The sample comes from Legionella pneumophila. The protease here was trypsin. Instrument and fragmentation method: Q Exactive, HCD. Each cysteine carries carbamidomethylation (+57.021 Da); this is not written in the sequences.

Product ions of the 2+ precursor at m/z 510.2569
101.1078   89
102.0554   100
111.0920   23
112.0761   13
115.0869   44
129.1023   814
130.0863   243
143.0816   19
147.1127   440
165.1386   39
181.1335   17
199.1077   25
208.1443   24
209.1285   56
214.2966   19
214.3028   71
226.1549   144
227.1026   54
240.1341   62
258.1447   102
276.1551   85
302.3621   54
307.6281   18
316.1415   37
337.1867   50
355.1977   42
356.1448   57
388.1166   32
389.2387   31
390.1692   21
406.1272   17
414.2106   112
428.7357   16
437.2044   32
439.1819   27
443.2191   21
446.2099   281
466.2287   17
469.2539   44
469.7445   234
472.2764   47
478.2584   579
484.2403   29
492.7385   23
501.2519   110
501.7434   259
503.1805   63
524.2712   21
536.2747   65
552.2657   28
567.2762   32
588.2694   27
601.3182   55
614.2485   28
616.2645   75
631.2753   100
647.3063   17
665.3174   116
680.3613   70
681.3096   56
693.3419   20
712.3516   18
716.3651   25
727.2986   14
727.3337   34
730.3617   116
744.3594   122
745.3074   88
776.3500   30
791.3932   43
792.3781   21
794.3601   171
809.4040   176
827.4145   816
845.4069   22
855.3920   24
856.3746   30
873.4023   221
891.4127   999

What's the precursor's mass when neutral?
1018.499 Da, found by subtracting 1.00728 from the m/z and multiplying the difference by 2.

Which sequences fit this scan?
1. KPEEM[+15.9949]LEK 99%

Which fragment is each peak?
147.1127 -> y1 +K, 276.1551 -> y2 +E, 389.2387 -> y3 +L, 536.2747 -> y4 +M[+15.9949], 665.3174 -> y5 +E, 794.3601 -> y6 +E, 891.4127 -> y7 +P, 446.2099 -> y7++, 226.1549 -> b2 +KP, 355.1977 -> b3 +E, 484.2403 -> b4 +E, 631.2753 -> b5 +M[+15.9949], 316.1415 -> b5++, 744.3594 -> b6 +L, 873.4023 -> b7 +E, 437.2044 -> b7++, 129.1023 -> y1-H2O, 130.0863 -> y1-NH3, 258.1447 -> y2-H2O, 472.2764 -> y4-CH4SO, 601.3182 -> y5-CH4SO, 647.3063 -> y5-H2O, 730.3617 -> y6-CH4SO, 776.3500 -> y6-H2O, 827.4145 -> y7-CH4SO, 414.2106 -> y7-CH4SO++, 208.1443 -> b2-H2O, 209.1285 -> b2-NH3, 337.1867 -> b3-H2O, 466.2287 -> b4-H2O, 567.2762 -> b5-CH4SO, 614.2485 -> b5-NH3, 307.6281 -> b5-NH3++, 680.3613 -> b6-CH4SO, 727.3337 -> b6-NH3, 809.4040 -> b7-CH4SO, 855.3920 -> b7-H2O, 856.3746 -> b7-NH3, 101.1078 -> a1, 716.3651 -> a6, 845.4069 -> a7, 478.2584 -> precursor-CH4SO++, 501.2519 -> precursor-H2O++, 501.7434 -> precursor-NH3++, 199.1077 -> internal-PE-CO, 227.1026 -> internal-PE, 356.1448 -> internal-PEE, 388.1166 -> internal-EEM[+15.9949]-H2O, 390.1692 -> internal-EM[+15.9949]L, 406.1272 -> internal-EEM[+15.9949], 503.1805 -> internal-PEEM[+15.9949], 616.2645 -> internal-PEEM[+15.9949]L, 745.3074 -> internal-PEEM[+15.9949]LE, 102.0554 -> imm(E)

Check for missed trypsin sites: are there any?
There are none.

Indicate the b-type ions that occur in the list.
b2, b3, b4, b5, b6 and b7.

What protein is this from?
Phasin family protein (JBK99_07260, A0AAN5Q3Q8), residues 68 to 75; number of other genes with the same peptide: 4.

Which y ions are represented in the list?
y1, y2, y3, y4, y5, y6 and y7.